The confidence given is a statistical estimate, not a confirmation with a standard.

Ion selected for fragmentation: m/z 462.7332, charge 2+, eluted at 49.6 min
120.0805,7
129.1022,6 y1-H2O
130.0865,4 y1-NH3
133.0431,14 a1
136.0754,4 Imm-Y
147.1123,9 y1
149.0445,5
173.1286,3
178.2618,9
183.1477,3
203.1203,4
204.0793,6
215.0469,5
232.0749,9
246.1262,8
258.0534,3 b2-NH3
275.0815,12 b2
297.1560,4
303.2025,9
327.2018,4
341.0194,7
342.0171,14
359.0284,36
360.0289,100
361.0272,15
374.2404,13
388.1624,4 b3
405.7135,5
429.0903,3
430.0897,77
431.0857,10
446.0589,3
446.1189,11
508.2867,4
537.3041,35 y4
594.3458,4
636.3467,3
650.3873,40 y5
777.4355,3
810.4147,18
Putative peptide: C(+57.02)NLLYNK (prob. 0.60)

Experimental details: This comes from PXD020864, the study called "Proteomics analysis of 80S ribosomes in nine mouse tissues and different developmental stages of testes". The origin of the sample is Mus musculus. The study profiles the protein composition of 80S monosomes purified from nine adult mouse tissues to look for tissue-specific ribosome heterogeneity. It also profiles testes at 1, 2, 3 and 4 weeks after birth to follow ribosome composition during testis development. Conditions of this sample: material: brain; time: adult; extract: 80S ribosome (monosome) proteins. Peptides were generated by digestion with trypsin. The instrument was Orbitrap Fusion Lumos, and the fragmentation method was HCD.